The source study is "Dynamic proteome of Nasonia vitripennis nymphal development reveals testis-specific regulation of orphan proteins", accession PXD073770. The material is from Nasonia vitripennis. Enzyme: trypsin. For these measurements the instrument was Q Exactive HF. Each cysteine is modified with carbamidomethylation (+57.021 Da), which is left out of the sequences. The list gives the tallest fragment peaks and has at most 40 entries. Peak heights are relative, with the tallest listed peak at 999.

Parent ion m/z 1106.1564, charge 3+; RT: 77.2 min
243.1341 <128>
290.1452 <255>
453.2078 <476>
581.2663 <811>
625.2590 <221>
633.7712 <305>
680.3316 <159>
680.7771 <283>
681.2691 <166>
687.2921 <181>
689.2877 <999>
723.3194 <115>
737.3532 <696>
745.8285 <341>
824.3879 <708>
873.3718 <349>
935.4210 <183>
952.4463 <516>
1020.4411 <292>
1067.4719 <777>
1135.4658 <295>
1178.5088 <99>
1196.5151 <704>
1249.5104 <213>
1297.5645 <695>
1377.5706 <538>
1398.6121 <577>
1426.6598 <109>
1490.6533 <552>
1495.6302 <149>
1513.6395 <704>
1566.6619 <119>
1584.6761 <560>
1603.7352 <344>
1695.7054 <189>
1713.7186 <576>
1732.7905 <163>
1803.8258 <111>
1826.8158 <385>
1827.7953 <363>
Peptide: MTVAHM(ox)WFDNQIIEADTTEDQSGVQYDR
Reliability: 0.70
Could also be: M(ox)TVAHMWFDNQIIEADTTEDQSGVQYDR (0.25)
The fragments leave the site open.
Peak identities (first sequence):
290.15: y2
453.21: y3
581.27: y4
680.33: y5
737.35: y6
824.39: y7
952.45: y8
1067.47: y9
1196.52: y10
1297.56: y11
1398.61: y12
1513.64: y13
1584.68: y14
1713.72: y15
1826.82: y16
687.29: b6
873.37: b7
1020.44: b8
1135.47: b9
1249.51: b10
625.26: b10++
1377.57: b11
689.29: b11++
1490.65: b12
745.83: b12++
1603.74: b13
1732.79: b14
1803.83: b15
935.42: y8-NH3
1178.51: y10-H2O
1495.63: y13-H2O
1566.66: y14-H2O
1695.71: y15-H2O
680.78: b11-NH3++
1426.66: b12-CH4SO
243.13: int(IE)